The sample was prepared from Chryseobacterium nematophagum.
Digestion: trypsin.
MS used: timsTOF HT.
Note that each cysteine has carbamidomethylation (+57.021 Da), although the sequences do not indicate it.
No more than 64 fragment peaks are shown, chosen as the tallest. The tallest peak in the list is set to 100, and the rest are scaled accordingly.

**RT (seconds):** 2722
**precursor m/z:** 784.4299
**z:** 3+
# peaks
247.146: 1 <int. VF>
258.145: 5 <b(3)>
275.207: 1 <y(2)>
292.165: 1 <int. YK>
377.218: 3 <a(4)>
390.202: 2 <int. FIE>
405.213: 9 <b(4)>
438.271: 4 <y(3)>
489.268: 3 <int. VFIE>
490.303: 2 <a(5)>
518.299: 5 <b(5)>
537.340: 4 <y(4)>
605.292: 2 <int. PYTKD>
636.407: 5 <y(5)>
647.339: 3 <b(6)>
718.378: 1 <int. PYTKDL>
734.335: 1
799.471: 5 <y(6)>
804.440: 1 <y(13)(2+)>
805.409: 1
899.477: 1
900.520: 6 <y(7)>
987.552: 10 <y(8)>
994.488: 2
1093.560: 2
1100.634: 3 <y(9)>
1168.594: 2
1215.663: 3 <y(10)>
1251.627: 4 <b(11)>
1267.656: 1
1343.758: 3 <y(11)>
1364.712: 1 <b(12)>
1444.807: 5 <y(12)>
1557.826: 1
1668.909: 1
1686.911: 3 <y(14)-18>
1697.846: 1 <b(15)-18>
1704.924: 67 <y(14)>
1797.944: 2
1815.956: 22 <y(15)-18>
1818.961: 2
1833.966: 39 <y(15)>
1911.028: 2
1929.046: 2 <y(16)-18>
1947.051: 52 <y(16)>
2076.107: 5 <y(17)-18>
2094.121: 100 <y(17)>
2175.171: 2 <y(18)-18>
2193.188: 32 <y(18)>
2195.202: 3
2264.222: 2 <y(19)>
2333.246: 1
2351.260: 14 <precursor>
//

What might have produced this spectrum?
SAVFIEPYTKDLSTYVVYKK [99%]

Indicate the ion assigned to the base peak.
The signal at m/z 2094.121 is annotated y(17): the last 17 residues (FIEPYTKDLSTYVVYKK), charge 1+.

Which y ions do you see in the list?
y2, y3, y4, y5, y6, y7, y8, y9, y10, y11, y12, y13, y14, y15, y16, y17, y18 and y19.